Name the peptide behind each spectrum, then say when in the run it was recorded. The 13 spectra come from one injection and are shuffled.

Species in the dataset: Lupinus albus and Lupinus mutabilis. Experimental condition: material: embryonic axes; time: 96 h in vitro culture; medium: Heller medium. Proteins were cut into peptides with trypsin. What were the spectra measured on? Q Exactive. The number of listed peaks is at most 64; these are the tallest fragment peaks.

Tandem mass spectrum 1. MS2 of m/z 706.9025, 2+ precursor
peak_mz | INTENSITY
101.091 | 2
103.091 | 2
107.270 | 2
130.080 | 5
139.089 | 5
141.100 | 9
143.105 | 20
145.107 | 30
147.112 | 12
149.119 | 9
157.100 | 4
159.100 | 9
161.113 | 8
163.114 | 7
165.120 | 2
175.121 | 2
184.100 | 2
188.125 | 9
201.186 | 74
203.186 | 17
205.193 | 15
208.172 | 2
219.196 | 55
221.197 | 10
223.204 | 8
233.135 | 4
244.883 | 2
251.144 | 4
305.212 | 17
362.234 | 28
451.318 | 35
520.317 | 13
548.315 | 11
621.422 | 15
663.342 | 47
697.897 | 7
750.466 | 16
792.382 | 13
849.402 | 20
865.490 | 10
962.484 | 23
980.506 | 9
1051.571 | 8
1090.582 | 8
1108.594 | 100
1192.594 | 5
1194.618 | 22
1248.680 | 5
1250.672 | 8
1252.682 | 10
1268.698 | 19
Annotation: 305.212 = tag ion, 362.234 = b1, 451.318 = y1, 520.317 = a2, 548.315 = b2, 621.422 = y3, 663.342 = b3, 697.897 = p-H2O++, 750.466 = y4, 792.382 = b4, 849.402 = b5, 865.490 = y5, 962.484 = b6, 1051.571 = y6
Peptide: (+304.21)-GWDEGIK(+304.21)
P(correct): 99%
tR = 48.8 min

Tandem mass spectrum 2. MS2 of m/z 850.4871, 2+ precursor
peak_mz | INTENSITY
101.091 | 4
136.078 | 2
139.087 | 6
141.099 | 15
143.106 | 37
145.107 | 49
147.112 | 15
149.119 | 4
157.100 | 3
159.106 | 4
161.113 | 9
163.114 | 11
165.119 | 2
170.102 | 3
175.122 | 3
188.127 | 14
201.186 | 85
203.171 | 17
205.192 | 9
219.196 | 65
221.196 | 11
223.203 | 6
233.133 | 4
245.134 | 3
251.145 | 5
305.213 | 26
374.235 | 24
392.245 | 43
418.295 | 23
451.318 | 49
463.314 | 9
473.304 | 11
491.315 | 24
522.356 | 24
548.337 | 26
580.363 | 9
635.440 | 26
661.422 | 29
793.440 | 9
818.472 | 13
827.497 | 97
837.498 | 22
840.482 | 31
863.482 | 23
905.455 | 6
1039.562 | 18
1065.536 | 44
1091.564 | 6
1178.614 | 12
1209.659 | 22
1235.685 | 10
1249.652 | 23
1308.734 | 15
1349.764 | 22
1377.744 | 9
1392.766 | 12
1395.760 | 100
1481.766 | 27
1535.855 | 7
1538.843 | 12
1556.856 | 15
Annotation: 305.213 = tag ion, 392.245 = b1, 451.318 = y1, 463.314 = a2, 473.304 = b2-H2O, 491.315 = b2, 522.356 = y2, 548.337 = b3, 635.440 = y3, 661.422 = b4, 837.498 = y5, 863.482 = b6, 1039.562 = y7, 1065.536 = b8, 1178.614 = b9, 1209.659 = y9, 1249.652 = b10, 1308.734 = y10
Peptide: (+304.21)-SVGISDSDIAK(+304.21)
P(correct): 99%
tR = 50.5 min

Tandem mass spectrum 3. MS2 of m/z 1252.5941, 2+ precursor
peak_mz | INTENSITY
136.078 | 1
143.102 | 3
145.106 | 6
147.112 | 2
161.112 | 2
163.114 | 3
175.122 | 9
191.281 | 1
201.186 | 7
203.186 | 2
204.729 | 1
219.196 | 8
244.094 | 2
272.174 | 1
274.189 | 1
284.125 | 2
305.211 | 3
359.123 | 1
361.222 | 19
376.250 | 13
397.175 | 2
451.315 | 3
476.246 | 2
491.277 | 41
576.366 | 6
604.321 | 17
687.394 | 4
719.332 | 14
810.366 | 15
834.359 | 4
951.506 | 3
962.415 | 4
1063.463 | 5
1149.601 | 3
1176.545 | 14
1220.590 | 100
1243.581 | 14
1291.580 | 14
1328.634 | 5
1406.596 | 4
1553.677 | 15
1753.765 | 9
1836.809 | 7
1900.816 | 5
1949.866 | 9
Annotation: 175.122 = y1, 244.094 = int QD, 274.189 = y2, 305.211 = tag ion, 361.222 = y3, 376.250 = b1, 476.246 = y4, 491.277 = b2, 576.366 = a3, 687.394 = b4-CH4SO, 719.332 = y6, 834.359 = y7, 951.506 = b6, 962.415 = y8, 1063.463 = y9, 1176.545 = y10, 1220.590 = p-CH4SO++, 1243.581 = p-H2O++, 1291.580 = y11, 1328.634 = b9, 1406.596 = y12, 1553.677 = y13, 1753.765 = y15, 1900.816 = y16
Peptide: (+304.21)-ADIM(+15.99)SIFDDLTQDDQDSVR
P(correct): 99%
tR = 148.7 min

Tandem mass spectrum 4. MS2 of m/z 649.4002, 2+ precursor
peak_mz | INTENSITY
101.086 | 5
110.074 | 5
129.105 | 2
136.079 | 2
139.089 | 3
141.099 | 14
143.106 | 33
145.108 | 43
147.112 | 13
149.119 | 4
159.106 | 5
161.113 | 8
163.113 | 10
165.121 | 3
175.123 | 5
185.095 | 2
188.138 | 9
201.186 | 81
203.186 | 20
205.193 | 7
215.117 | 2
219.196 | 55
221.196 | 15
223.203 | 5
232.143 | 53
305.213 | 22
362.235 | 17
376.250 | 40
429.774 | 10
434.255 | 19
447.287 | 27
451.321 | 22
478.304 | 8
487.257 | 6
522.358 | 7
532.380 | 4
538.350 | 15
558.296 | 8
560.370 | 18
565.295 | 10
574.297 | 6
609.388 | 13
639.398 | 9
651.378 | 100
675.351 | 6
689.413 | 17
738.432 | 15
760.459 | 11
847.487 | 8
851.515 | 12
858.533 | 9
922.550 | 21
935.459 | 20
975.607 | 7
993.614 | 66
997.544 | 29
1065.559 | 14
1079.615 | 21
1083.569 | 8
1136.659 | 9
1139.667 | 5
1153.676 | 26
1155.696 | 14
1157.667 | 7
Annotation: 305.213 = tag ion, 376.250 = b1, 447.287 = b2, 451.321 = y1, 532.380 = a3, 538.350 = y2, 560.370 = b3, 609.388 = y3, 689.413 = b4, 738.432 = y4, 760.459 = b5, 847.487 = b6, 851.515 = y5, 922.550 = y6
Peptide: (+304.21)-AAIEASK(+304.21)
P(correct): 99%
tR = 29.1 min

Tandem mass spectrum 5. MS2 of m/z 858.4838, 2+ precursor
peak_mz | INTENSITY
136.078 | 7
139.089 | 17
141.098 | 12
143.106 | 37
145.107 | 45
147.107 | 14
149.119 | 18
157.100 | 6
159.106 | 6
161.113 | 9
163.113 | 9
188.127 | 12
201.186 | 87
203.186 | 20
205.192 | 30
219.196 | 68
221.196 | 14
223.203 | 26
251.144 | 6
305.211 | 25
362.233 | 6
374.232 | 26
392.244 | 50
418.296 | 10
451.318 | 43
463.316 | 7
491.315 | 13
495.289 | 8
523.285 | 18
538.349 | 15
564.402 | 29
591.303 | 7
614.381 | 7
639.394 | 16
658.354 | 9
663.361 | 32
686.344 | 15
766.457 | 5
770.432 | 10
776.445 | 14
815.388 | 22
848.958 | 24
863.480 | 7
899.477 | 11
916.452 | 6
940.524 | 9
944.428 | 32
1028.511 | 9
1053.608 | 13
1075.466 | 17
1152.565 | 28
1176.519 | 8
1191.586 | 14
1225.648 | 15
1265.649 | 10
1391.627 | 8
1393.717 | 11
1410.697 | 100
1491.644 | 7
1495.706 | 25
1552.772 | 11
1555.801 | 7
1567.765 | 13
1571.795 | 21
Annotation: 305.211 = tag ion, 392.244 = b1, 451.318 = y1, 463.316 = a2, 491.315 = b2, 564.402 = y2, 663.361 = b4, 766.457 = y4, 776.445 = b5, 863.480 = b6, 940.524 = y6, 1053.608 = y7, 1152.565 = b9, 1225.648 = y9, 1265.649 = b10
Peptide: (+304.21)-SVGDLSSSDLK(+304.21)
P(correct): 99%
Likely co-fragmented peptide: (+304.21)-SMYEEMTSK(+304.21) (2+, m/z 857.43): 523.285 = b2, 538.349 = y2, 639.394 = y3, 686.344 = b3, 770.432 = y4, 815.388 = b4, 899.477 = y5, 944.428 = b5, 1075.466 = b6, 1176.519 = b7, 1191.586 = y7
tR = 57.4 min

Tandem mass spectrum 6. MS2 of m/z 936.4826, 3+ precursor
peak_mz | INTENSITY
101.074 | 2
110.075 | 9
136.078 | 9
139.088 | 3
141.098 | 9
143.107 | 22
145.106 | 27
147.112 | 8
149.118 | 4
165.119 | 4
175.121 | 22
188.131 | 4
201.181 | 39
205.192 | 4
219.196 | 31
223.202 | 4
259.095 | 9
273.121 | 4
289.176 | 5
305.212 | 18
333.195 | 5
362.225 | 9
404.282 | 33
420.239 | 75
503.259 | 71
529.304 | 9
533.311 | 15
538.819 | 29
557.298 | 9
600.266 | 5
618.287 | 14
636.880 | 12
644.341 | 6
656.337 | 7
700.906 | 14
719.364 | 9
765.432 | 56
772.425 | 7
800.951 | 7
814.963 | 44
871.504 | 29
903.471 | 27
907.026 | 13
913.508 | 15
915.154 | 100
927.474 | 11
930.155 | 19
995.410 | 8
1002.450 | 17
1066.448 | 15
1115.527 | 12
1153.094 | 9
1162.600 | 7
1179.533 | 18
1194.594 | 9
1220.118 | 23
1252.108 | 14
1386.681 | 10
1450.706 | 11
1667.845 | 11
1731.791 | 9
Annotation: 175.121 = y1, 273.121 = y2-NH3, 305.212 = tag ion, 420.239 = b1, 503.259 = y5, 529.304 = a2, 538.819 = b4++, 557.298 = b2, 600.266 = y6-H2O, 618.287 = y6, 636.880 = b6++, 700.906 = b7++, 765.432 = b8++, 814.963 = b9++, 871.504 = b10++, 907.026 = b11++, 915.154 = p-CH4SO+++, 995.410 = y9, 1002.450 = y10-CH4SO, 1066.448 = y10, 1115.527 = y11-CH4SO, 1153.094 = b15++, 1179.533 = y11, 1194.594 = y19++
Peptide: (+304.21)-DHSK(+304.21)PVQEVIAEM(+15.99)TDGGVDR
P(correct): 99%
tR = 47.4 min

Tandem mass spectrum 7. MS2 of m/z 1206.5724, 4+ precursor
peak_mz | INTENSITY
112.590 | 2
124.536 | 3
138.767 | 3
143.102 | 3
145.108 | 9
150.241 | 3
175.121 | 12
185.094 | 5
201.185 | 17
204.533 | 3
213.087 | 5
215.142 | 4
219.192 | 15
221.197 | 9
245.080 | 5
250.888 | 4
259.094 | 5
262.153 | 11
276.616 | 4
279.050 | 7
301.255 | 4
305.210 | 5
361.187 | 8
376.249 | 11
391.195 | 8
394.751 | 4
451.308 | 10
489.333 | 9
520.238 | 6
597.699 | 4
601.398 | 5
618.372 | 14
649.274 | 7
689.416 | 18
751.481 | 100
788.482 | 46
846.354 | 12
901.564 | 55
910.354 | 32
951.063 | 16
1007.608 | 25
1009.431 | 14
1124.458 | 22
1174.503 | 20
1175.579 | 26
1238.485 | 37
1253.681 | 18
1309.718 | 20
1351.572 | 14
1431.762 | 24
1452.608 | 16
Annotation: 175.121 = y1, 262.153 = y2, 305.210 = tag ion, 376.249 = b1, 391.195 = y3, 489.333 = b2, 520.238 = y4, 601.398 = int PAK(+304.21), 618.372 = b3, 649.274 = y5, 689.416 = b4, 751.481 = b9++, 788.482 = b5, 846.354 = y7-CH4SO, 901.564 = b6, 910.354 = y7, 951.063 = b13++, 1007.608 = b14++, 1009.431 = y8, 1124.458 = y9, 1238.485 = y10, 1253.681 = b18++, 1351.572 = y11, 1452.608 = y12
Peptide: (+304.21)-ALEAVLPAK(+304.21)PSSQLTDM(+15.99)ELDEC(+45.99)EETTLNDVNM(+15.99)EEESR
P(correct): 99%
tR = 147.0 min

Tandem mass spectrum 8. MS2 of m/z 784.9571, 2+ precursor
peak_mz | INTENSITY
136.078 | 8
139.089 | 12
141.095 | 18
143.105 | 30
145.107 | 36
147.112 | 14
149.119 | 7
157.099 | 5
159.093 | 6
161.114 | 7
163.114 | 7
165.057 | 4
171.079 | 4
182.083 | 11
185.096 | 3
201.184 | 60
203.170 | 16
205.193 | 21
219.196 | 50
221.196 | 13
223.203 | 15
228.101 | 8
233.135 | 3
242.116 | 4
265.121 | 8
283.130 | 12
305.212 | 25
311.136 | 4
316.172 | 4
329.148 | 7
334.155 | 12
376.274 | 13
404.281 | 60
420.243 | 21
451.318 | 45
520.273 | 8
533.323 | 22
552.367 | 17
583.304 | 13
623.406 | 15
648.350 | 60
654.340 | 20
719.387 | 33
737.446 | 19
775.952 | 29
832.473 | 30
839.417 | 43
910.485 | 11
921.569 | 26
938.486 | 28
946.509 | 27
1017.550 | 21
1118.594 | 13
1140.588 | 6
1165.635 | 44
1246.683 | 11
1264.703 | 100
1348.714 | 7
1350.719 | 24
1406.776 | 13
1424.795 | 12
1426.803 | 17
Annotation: 305.212 = tag ion, 404.281 = b1, 451.318 = y1, 533.323 = b2, 552.367 = y2, 623.406 = y3, 648.350 = b3, 719.387 = b4, 737.446 = y4, 775.952 = p-H2O++, 832.473 = b5, 921.569 = y6, 946.509 = b6, 1017.550 = b7, 1118.594 = b8, 1165.635 = y8
Peptide: (+304.21)-VEDALNATK(+304.21)
P(correct): 99%
tR = 59.3 min

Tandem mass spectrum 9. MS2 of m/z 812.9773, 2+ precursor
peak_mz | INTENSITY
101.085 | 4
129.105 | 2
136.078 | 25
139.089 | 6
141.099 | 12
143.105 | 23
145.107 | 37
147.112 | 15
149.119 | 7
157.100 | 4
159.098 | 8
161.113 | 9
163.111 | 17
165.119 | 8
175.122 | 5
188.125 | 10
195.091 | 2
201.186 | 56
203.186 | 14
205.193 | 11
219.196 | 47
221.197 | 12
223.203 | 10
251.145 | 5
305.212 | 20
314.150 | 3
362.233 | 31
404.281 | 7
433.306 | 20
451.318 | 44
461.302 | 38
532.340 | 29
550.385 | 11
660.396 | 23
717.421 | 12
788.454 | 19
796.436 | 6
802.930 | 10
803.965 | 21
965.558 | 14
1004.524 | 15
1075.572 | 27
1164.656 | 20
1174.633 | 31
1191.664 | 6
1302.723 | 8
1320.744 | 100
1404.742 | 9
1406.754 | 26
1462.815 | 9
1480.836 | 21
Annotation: 305.212 = tag ion, 362.233 = b1, 433.306 = a2, 451.318 = y1, 461.302 = b2, 532.340 = b3, 550.385 = y2, 660.396 = b4, 717.421 = b5, 788.454 = b6, 803.965 = p-H2O++, 965.558 = y7, 1004.524 = b8, 1075.572 = b9, 1164.656 = y9, 1174.633 = b10
Peptide: (+304.21)-GVAQGASEAVK(+304.21)
P(correct): 99%
tR = 32.7 min

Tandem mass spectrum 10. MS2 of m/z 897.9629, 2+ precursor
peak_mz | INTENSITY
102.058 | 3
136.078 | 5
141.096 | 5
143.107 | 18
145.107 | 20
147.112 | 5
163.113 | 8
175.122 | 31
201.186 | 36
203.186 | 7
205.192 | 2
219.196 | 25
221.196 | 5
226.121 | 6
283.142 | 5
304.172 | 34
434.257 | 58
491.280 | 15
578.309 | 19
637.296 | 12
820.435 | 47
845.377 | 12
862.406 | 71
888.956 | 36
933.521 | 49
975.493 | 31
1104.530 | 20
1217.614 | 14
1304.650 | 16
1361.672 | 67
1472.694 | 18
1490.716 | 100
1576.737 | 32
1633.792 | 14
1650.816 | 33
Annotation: 175.122 = y1, 226.121 = int PQ, 283.142 = int PQG, 434.257 = b1, 491.280 = b2, 578.309 = b3, 637.296 = y5, 820.435 = b5, 845.377 = y7-NH3, 862.406 = y7, 888.956 = p-H2O++, 933.521 = b6, 975.493 = y8, 1104.530 = y9, 1217.614 = y10, 1304.650 = y11, 1361.672 = y12
Peptide: (+304.21)-EGSLELPQGFEER
P(correct): 99%
tR = 85.9 min

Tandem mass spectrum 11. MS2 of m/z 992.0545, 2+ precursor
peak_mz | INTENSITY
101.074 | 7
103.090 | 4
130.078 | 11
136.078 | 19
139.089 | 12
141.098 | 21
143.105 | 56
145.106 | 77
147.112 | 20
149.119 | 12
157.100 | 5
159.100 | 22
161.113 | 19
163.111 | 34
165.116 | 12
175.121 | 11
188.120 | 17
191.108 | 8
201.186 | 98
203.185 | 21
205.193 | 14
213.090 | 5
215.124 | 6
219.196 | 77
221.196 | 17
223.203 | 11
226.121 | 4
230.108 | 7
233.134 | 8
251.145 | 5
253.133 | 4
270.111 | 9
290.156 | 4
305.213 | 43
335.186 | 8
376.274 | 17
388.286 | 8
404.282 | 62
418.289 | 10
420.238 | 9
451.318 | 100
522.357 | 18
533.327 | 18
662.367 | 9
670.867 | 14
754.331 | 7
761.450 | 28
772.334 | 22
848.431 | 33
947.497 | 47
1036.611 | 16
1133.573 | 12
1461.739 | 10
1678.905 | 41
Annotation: 305.213 = tag ion, 404.282 = b1, 451.318 = y1, 522.357 = y2, 533.327 = b2, 662.367 = b3, 848.431 = b5, 947.497 = b6, 1036.611 = y6, 1133.573 = b7
Peptide: (+304.21)-VEEDAVWTQVAK(+304.21)
P(correct): 99%
tR = 85.5 min

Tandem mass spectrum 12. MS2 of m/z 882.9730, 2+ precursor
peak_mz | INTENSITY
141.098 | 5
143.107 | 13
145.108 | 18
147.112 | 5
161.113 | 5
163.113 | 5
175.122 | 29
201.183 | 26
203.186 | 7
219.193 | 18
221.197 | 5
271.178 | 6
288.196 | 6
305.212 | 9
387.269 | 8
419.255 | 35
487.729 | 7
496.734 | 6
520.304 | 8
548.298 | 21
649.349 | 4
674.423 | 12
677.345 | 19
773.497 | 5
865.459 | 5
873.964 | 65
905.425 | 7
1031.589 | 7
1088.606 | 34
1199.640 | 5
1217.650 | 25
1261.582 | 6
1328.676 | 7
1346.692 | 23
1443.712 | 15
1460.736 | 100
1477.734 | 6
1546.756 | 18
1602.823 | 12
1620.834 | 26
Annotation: 175.122 = y1, 271.178 = y2-NH3, 305.212 = tag ion, 387.269 = y3, 419.255 = b1, 520.304 = a2, 548.298 = b2, 649.349 = a3, 674.423 = y6, 677.345 = b3, 773.497 = y7, 873.964 = p-H2O++, 905.425 = b6, 1031.589 = y10, 1088.606 = y11, 1199.640 = y12-H2O, 1217.650 = y12, 1261.582 = b10-H2O, 1328.676 = y13-H2O, 1346.692 = y13, 1460.736 = b12-NH3, 1477.734 = b12
Peptide: (+304.21)-NEEGGNSVSTVVLR
P(correct): 99%
tR = 46.9 min

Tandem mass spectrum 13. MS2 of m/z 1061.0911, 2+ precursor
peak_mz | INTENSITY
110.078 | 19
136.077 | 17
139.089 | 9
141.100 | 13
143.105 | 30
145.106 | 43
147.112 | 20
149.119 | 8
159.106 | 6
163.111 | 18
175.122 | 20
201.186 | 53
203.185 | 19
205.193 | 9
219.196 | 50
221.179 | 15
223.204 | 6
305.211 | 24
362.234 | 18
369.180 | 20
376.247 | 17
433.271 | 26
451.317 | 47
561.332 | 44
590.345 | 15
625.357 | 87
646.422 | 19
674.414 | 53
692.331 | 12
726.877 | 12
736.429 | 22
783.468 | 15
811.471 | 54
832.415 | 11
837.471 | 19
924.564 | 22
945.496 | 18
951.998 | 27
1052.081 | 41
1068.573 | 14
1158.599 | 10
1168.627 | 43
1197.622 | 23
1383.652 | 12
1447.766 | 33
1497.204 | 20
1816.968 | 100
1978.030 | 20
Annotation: 305.211 = tag ion, 362.234 = b1, 433.271 = b2, 451.317 = y1, 561.332 = b4, 646.422 = a5, 674.414 = b5, 726.877 = b12-H2O++, 811.471 = b6, 924.564 = b7, 1052.081 = p-H2O++, 1068.573 = y7, 1168.627 = b9, 1197.622 = y8, 1447.766 = y10
Peptide: (+304.21)-GAAGIHIEDQSSVTK(+304.21)
P(correct): 99%
tR = 43.5 min